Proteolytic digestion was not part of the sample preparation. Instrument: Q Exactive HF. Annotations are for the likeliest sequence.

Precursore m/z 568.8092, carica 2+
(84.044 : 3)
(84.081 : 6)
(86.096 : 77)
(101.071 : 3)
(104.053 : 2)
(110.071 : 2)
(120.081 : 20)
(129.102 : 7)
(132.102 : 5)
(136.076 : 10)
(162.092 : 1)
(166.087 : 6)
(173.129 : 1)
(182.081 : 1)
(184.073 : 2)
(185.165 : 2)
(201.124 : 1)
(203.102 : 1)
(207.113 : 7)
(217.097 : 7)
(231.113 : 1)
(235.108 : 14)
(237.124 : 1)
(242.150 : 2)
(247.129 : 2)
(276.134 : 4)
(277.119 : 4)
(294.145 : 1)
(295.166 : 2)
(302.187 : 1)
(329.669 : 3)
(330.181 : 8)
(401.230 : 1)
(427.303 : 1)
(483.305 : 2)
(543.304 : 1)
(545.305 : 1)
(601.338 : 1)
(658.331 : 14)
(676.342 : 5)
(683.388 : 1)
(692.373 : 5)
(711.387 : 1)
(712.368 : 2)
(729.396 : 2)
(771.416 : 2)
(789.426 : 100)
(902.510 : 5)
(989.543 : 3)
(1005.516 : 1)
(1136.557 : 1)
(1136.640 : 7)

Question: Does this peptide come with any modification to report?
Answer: No, there is none to report.

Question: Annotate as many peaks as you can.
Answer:
* 86.096 = immonium L/I
* 120.081 = immonium F
* 132.102 = y1
* 173.129 = int(SI-CO)
* 201.124 = int(SI)
* 207.113 = a2
* 217.097 = b2-H2O
* 235.108 = b2
* 247.129 = y2
* 330.181 = b3-H2O
* 401.230 = int(PFR)
* 543.304 = int(PFRAA)
* 545.305 = y5
* 658.331 = int(PFRAAD)
* 692.373 = y6
* 771.416 = y7-H2O
* 789.426 = y7
* 902.510 = y8
* 989.543 = y9
* 1005.516 = b9

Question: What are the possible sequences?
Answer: FSIPFRAADL
Certainty: near certain
Next best: -

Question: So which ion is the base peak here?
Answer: The ion at m/z 789.426 is y7, corresponding to the last 7 residues (PFRAADL), charge 1+.

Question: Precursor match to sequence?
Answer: +1.1 ppm, based on a calculated m/z of 568.8086.

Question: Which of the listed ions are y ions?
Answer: y1, y2, y5, y6, y7, y8 and y9.

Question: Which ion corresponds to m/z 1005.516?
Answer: For m/z 1005.516, the assignment is b9: the first 9 residues (FSIPFRAAD), charge 1+.